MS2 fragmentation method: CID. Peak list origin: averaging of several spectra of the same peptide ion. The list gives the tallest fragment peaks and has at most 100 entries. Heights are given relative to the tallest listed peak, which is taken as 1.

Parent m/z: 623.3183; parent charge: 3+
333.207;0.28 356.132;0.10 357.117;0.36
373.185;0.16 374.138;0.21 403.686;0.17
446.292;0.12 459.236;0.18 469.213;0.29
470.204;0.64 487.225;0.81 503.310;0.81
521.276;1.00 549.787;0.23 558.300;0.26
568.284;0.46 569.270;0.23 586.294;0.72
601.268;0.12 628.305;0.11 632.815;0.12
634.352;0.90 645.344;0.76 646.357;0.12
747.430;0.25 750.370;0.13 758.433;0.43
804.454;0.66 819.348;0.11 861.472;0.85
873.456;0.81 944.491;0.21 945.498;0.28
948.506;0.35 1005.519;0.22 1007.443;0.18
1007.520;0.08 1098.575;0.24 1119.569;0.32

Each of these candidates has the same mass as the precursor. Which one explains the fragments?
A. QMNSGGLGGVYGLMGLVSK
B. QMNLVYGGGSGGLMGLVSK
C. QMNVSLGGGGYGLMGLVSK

B.

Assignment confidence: high
Fragment matches:
333.207 → y3
356.132 → b3-H2O
357.117 → b3-NH3
374.138 → b3
446.292 → y4
459.236 → a4
469.213 → b4-H2O
470.204 → b4-NH3
487.225 → b4
503.310 → y5
558.300 → a5
568.284 → b5-H2O
569.270 → b5-NH3
586.294 → b5
632.815 → y14-H2O²⁺
634.352 → y6
747.430 → y7
804.454 → y8
861.472 → y9
948.506 → y10
1005.519 → y11
1007.443 → b10
1119.569 → y13